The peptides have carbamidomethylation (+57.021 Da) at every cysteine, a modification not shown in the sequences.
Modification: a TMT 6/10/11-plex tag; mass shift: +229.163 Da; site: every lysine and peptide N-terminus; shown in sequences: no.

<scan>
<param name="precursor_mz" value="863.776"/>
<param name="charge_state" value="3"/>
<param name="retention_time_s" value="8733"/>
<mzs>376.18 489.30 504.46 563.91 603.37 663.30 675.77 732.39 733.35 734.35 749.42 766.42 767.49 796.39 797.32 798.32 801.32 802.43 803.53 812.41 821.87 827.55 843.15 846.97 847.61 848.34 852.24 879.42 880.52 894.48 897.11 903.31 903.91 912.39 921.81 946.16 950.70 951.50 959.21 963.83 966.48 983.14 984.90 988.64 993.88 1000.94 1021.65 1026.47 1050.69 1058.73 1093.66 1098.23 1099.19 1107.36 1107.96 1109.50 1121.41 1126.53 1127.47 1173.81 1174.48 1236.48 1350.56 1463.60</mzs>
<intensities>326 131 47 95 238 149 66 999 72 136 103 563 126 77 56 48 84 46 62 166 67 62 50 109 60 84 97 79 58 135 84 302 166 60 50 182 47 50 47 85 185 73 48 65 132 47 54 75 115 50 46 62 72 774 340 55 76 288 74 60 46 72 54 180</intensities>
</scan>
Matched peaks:
* 376.18 = y1 +K
* 489.30 = y2 +L
* 603.37 = y3 +N
* 766.42 = y4 +Y
* 879.42 = y5 +I
* 966.48 = y6 +S
* 1126.53 = y7 +C
* 563.91 = y7(2+)
* 848.34 = y13(2+)
* 963.83 = y15(2+) +AC
* 663.30 = b4
* 734.35 = b5 +A
* 894.48 = b6 +C
* 951.50 = b7 +G
* 1121.41 = b9 +GL
* 1236.48 = b10 +D
* 1350.56 = b11 +N
* 675.77 = b11(2+)
* 1463.60 = b12 +I
* 732.39 = b12(2+)
* 812.41 = b13(2+) +C
* 912.39 = b15(2+) +SI
* 993.88 = b16(2+) +Y
* 1050.69 = b17(2+) +N
* 1107.36 = b18(2+) +L
* 749.42 = y4-17
* 1109.50 = y7-17
* 846.97 = b14-18(2+)
* 903.31 = b15-18(2+)
* 984.90 = b16-18(2+)
* 767.49 = y4 iso1
* 1127.47 = y7 iso1
First choice: GNYVACGGLDNICSIYNLK
Confidence in the match: 99%
Chemical formula: C107[13C]8H183N27[15N]2O34S2
Calculated monoisotopic mass: 2588.3133 Da
Share of listed intensity explained: 71%
Cleavages seen: 14 of 18
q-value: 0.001
Neutral mass: 2588.306 Da
Peptide ends: one end was not made by the enzyme
Stretches of unproven order: G1-V4, G8-L9

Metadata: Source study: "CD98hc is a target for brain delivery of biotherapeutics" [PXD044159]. Sampled organism(s): Homo sapiens. Digestion of the proteins employed trypsin. Fragmentation: CID; instrument: Orbitrap Fusion. The fragment scans are low resolution (about ±0.5 m/z).